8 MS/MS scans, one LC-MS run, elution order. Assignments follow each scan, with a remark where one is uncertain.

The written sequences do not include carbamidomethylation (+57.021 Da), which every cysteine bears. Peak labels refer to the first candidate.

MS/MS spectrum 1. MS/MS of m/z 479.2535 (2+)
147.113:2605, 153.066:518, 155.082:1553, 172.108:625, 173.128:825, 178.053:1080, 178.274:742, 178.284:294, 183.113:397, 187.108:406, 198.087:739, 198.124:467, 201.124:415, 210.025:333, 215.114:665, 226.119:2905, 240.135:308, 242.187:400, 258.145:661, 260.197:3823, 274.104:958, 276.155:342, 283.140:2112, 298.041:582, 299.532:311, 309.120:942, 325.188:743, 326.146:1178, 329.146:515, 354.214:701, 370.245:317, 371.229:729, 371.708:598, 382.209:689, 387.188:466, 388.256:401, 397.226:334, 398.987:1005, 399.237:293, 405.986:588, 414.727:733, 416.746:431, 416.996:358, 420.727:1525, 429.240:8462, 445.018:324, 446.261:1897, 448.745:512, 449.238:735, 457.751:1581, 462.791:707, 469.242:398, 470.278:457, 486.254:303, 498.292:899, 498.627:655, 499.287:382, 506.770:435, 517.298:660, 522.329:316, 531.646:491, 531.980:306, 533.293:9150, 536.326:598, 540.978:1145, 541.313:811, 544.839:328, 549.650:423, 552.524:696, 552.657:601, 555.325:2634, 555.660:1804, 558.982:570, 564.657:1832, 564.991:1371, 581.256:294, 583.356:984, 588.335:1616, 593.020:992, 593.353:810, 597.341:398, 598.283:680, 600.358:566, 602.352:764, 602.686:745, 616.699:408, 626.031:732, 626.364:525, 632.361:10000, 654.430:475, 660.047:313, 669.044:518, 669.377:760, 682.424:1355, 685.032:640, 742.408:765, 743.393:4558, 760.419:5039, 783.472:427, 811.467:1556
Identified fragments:
m/z 147.113: y(1)
m/z 187.108: int VS
m/z 198.087: b(2)
m/z 198.124: int PQ-CO
m/z 226.119: int PQ
m/z 242.187: y(2)-H2O
m/z 258.145: y(5)-H2O 2+
m/z 260.197: y(2)
m/z 274.104: int SGE
m/z 309.120: b(3)-NH3
m/z 325.188: int PQV
m/z 326.146: b(3)
m/z 371.229: y(3)-H2O
m/z 371.708: y(7)-H2O 2+
m/z 387.188: int SGEL
m/z 420.727: y(8)-NH3 2+
m/z 429.240: y(8) 2+
m/z 446.261: y(4)
m/z 469.242: int PQVSG
m/z 533.293: y(5)
m/z 598.283: int PQVSGE
m/z 632.361: y(6)
m/z 742.408: y(7)-H2O
m/z 743.393: y(7)-NH3
m/z 760.419: y(7)
Putative IDs:
1) (+43.01)-GPQVSGELK, 0.85

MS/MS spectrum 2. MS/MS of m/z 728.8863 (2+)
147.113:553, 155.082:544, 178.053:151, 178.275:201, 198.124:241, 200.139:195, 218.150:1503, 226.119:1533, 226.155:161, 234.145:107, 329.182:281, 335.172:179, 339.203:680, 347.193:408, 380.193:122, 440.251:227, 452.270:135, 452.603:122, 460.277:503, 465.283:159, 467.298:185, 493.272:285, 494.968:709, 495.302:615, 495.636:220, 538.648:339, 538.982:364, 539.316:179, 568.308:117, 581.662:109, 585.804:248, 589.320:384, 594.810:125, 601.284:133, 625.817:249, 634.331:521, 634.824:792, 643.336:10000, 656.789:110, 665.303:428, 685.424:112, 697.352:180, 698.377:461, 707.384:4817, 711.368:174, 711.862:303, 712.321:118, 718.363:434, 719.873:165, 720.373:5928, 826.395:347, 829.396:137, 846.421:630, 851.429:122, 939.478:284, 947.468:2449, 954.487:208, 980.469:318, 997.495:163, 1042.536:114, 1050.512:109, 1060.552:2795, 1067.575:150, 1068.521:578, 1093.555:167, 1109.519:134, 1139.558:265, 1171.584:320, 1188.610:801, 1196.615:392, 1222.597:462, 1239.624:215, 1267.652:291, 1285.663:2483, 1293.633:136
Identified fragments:
m/z 147.113: y(1)
m/z 198.124: int PQ-CO
m/z 200.139: y(2)-H2O
m/z 218.150: y(2)
m/z 226.119: int PQ
m/z 329.182: y(3)-H2O
m/z 339.203: int PQL
m/z 347.193: y(3)
m/z 380.193: b(3)-NH3
m/z 440.251: int PQLT
m/z 460.277: y(4)
m/z 493.272: b(4)-NH3
m/z 568.308: int PQLTQ
m/z 585.804: y(10)-H2O 2+
m/z 589.320: y(5)
m/z 594.810: y(10) 2+
m/z 634.331: y(11)-H2O 2+
m/z 634.824: y(11)-NH3 2+
m/z 643.336: y(11) 2+
m/z 697.352: int PQLTQE
m/z 718.363: y(6)
m/z 720.373: precursor-NH3 2+
m/z 829.396: y(7)-NH3
m/z 846.421: y(7)
m/z 851.429: b(7)-NH3
m/z 947.468: y(8)
m/z 980.469: b(8)-NH3
m/z 997.495: b(8)
m/z 1042.536: y(9)-H2O
m/z 1060.552: y(9)
m/z 1093.555: b(9)-NH3
m/z 1171.584: y(10)-NH3
m/z 1188.610: y(10)
m/z 1222.597: b(10)-NH3
m/z 1239.624: b(10)
m/z 1267.652: y(11)-H2O
m/z 1285.663: y(11)
m/z 1293.633: b(11)-NH3
Putative IDs:
1) (+43.01)-KPQLTQEELEAK, 0.90

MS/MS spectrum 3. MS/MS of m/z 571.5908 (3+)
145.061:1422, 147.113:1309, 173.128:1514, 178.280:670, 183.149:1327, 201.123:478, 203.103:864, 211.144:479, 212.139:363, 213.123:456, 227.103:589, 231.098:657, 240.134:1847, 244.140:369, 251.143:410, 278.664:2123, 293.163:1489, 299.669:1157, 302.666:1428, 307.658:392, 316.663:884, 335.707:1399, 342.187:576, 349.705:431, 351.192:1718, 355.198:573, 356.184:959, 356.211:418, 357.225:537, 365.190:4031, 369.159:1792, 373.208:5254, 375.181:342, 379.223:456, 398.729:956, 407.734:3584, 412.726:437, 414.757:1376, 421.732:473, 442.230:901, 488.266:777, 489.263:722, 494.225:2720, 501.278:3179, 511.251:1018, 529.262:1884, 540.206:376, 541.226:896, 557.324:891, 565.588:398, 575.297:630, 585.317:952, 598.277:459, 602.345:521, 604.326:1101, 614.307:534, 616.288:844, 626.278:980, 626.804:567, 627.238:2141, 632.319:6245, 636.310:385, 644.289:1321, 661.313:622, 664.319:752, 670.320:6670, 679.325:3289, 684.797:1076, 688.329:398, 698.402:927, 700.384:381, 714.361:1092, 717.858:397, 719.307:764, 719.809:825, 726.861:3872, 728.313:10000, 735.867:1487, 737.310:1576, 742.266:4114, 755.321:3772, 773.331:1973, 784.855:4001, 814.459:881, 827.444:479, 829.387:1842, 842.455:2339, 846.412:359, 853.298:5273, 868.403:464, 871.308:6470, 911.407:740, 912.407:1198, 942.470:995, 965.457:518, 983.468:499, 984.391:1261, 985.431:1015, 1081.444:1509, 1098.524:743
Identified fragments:
m/z 145.061: b(2)
m/z 147.113: y(1)
m/z 173.128: int SI-CO
m/z 183.149: int PI-CO
m/z 201.123: int SI
m/z 211.144: int PI
m/z 227.103: int PE
m/z 240.134: b(3)-H2O
m/z 244.140: int SR
m/z 251.143: b(5) 2+
m/z 307.658: b(6)-H2O 2+
m/z 316.663: b(6) 2+
m/z 342.187: int MPI
m/z 355.198: y(3)-H2O
m/z 356.184: y(3)-NH3
m/z 357.225: int ISR
m/z 365.190: b(7) 2+
m/z 373.208: y(3)
m/z 375.181: int SRM
m/z 412.726: b(8)-H2O 2+
m/z 421.732: b(8) 2+
m/z 442.230: y(4)-H3PO4
m/z 488.266: int ISRM
m/z 501.278: b(5)
m/z 529.262: y(5)-H3PO4
m/z 540.206: y(4)
m/z 541.226: y(9) 2+
m/z 565.588: precursor-H2O 3+
m/z 604.326: a(6)
m/z 614.307: b(6)-H2O
m/z 627.238: y(5)
m/z 632.319: b(6)
m/z 644.289: y(6)-H3PO4
m/z 670.320: b(13)-H3PO4 2+
m/z 679.325: y(12)-H3PO4 2+
m/z 684.797: y(11) 2+
m/z 719.307: b(13) 2+
m/z 719.809: b(13) 2+ 13C
m/z 728.313: y(12) 2+
m/z 735.867: y(13)-H3PO4 2+
m/z 742.266: y(6)
m/z 773.331: y(7)-H3PO4
m/z 784.855: y(13) 2+
m/z 814.459: a(8)
m/z 842.455: b(8)
m/z 853.298: y(7)-H2O
m/z 871.308: y(7)
m/z 983.468: y(9)-H3PO4
m/z 984.391: y(8)
m/z 1081.444: y(9)
Putative IDs:
1) GSISRMPIEDSS(+79.97)PEK, 0.98

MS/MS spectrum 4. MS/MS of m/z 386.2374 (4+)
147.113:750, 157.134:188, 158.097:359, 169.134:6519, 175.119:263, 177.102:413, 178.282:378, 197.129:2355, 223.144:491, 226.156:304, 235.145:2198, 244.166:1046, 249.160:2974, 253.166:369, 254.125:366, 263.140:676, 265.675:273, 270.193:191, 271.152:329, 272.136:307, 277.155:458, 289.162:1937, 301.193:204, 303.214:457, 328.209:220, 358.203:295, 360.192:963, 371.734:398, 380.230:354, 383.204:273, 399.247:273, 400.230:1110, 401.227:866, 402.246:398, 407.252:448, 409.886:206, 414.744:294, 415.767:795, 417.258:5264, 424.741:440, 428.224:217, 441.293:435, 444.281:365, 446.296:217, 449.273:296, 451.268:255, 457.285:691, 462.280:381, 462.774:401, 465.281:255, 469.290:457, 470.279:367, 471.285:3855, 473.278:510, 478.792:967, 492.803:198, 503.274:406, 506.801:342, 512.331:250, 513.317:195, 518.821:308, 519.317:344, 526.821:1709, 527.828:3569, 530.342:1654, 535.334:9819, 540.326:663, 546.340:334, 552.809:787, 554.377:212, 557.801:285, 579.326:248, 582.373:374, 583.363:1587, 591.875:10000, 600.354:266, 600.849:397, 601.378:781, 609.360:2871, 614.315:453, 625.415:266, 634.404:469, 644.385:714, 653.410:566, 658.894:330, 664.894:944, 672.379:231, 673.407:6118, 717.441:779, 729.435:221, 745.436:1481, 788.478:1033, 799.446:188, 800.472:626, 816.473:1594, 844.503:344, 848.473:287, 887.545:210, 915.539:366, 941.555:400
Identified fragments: no ion series assigned
Putative IDs: no reliable match

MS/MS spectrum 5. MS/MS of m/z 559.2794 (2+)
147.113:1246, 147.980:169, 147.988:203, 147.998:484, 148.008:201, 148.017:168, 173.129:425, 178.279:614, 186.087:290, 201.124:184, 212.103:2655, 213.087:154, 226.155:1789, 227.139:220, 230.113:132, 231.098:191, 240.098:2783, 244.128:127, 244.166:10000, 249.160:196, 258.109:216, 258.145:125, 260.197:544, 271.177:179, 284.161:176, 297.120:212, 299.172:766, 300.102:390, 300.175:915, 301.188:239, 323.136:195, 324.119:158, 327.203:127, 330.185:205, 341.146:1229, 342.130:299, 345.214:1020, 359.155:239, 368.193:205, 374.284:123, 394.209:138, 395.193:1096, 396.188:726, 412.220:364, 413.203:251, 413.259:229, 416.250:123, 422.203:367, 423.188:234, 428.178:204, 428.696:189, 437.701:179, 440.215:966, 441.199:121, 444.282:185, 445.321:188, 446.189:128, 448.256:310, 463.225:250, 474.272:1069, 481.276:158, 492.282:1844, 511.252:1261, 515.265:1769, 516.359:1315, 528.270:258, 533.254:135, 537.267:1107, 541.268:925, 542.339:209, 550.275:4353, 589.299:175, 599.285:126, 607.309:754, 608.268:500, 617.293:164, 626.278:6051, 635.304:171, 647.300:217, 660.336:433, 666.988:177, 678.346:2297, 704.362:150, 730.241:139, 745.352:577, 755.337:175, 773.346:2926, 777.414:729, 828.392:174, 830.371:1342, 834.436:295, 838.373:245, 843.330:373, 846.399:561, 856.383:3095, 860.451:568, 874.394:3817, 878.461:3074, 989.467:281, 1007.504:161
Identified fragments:
m/z 147.113: y(1)
m/z 173.129: int TV-CO
m/z 201.124: int TV
m/z 212.103: a(2)
m/z 213.087: int E(-18.01)T
m/z 226.155: y(2)-H2O
m/z 227.139: y(2)-NH3
m/z 240.098: b(2)
m/z 244.166: y(2)
m/z 323.136: b(3)-H2O
m/z 324.119: b(3)-NH3
m/z 327.203: y(3)-H2O
m/z 341.146: b(3)
m/z 345.214: y(3)
m/z 412.220: a(4)
m/z 422.203: b(4)-H2O
m/z 423.188: b(4)-NH3
m/z 440.215: b(4)
m/z 474.272: y(4)-H2O
m/z 492.282: y(4)
m/z 511.252: b(5)
m/z 550.275: precursor-H2O 2+
m/z 589.299: y(5)-H2O
m/z 607.309: y(5)
m/z 608.268: b(6)-H2O
m/z 626.278: b(6)
m/z 660.336: y(6)-H2O
m/z 678.346: y(6)
m/z 745.352: a(7)
m/z 755.337: b(7)-H2O
m/z 773.346: b(7)
m/z 777.414: y(7)
m/z 846.399: a(8)
m/z 856.383: b(8)-H2O
m/z 860.451: y(8)-H2O
m/z 874.394: b(8)
m/z 878.461: y(8)
Putative IDs:
1) QE(-18.01)TVADFTPK, 0.50
2) QET(-18.01)VADFTPK, 0.30

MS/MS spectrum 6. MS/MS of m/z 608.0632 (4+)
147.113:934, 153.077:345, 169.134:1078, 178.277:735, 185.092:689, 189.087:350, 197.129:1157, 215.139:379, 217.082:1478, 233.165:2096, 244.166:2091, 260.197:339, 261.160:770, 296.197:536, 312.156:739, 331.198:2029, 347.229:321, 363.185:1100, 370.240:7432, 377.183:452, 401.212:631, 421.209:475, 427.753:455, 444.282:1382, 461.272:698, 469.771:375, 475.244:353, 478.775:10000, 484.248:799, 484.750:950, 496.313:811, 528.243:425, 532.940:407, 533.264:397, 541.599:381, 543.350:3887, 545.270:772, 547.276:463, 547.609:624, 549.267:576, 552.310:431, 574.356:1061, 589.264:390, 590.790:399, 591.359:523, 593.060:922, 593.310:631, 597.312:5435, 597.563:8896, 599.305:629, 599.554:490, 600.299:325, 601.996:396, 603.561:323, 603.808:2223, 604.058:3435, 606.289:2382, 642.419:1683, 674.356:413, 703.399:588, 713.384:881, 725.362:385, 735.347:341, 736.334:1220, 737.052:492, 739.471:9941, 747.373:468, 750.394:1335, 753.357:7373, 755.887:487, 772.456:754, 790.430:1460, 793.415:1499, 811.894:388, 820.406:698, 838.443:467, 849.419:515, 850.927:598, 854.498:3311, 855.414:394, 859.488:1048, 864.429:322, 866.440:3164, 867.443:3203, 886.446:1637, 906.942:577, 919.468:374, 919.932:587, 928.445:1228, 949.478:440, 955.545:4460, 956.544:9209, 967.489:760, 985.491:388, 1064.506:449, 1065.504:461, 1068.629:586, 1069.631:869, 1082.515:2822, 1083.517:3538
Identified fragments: no ion series assigned
Putative IDs: no reliable match

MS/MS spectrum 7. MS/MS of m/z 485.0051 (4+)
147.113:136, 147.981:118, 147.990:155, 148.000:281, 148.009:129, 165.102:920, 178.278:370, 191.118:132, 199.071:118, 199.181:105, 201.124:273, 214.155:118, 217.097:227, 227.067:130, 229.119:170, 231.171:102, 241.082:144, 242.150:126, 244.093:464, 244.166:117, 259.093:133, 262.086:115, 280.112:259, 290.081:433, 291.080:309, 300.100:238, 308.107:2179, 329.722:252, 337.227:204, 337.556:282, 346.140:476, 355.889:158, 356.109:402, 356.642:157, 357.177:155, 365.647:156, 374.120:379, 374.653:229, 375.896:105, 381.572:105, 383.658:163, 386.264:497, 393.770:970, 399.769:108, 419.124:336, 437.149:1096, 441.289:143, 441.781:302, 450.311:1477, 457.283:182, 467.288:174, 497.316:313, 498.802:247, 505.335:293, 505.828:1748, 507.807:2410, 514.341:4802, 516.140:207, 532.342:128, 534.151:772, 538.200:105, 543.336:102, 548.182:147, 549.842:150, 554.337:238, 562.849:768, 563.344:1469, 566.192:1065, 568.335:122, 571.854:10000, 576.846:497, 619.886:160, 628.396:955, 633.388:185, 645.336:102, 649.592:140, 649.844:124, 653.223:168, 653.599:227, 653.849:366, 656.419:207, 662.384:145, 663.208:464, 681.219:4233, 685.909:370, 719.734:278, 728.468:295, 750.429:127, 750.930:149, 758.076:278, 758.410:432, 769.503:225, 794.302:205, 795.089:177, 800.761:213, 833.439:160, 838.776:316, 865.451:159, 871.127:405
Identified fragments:
m/z 147.113: y(1)
m/z 201.124: int DI-CO
m/z 214.155: int QI-CO
m/z 229.119: int DI
m/z 241.082: int EE-H2O
m/z 242.150: int QI
m/z 244.093: int DQ
m/z 259.093: int EE
m/z 262.086: int CE-CO
m/z 280.112: a(2)
m/z 290.081: int CE
m/z 308.107: b(2)
m/z 337.227: y(5) 2+
m/z 356.109: int EED-H2O
m/z 357.177: int IDQ
m/z 374.120: int EED
m/z 381.572: y(9) 3+
m/z 393.770: y(6) 2+
m/z 419.124: int CEE
m/z 437.149: b(3)
m/z 450.311: y(7) 2+
m/z 505.335: y(8)-H2O 2+
m/z 505.828: y(8)-NH3 2+
m/z 514.341: y(8) 2+
m/z 534.151: int CEED
m/z 538.200: a(4)
m/z 543.336: y(4)-NH3
m/z 548.182: b(4)-H2O
m/z 562.849: y(9)-H2O 2+
m/z 563.344: y(9)-NH3 2+
m/z 566.192: b(4)
m/z 571.854: y(9) 2+
m/z 619.886: y(10)-NH3 2+
m/z 628.396: y(10) 2+
m/z 653.223: a(5)
m/z 656.419: y(5)-NH3
m/z 663.208: b(5)-H2O
m/z 681.219: b(5)
m/z 685.909: y(11) 2+
m/z 750.429: y(12) 2+
m/z 750.930: y(12) 2+ 13C
m/z 769.503: y(6)-NH3
m/z 794.302: b(6)
Putative IDs:
1) FCEEDIDQILLRRTK as its M+1 isotope, 0.99

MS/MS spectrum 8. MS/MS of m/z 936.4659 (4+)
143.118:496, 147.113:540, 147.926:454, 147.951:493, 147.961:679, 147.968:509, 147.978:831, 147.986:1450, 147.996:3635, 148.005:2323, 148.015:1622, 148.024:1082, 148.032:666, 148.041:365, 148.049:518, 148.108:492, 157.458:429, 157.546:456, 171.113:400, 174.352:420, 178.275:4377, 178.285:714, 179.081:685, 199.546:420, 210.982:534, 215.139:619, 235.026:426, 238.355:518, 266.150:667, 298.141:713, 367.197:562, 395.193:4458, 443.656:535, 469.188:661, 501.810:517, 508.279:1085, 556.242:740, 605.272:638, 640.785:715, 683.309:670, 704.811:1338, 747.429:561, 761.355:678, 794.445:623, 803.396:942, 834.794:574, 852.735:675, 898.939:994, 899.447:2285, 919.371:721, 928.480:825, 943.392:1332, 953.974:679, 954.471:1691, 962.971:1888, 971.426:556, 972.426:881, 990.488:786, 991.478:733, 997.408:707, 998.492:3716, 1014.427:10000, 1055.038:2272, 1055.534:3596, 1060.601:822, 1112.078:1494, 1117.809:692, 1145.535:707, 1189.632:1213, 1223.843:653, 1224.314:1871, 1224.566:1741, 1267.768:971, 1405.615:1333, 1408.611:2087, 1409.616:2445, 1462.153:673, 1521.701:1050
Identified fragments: no ion series assigned
Putative IDs: no confident match

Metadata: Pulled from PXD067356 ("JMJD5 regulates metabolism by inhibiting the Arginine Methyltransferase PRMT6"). The study's record names Homo sapiens and Mus musculus. The sample: genotype: JMJD5 wild type. The digest was prepared with trypsin. Recorded with HCD fragmentation (instrument: Orbitrap Fusion Lumos).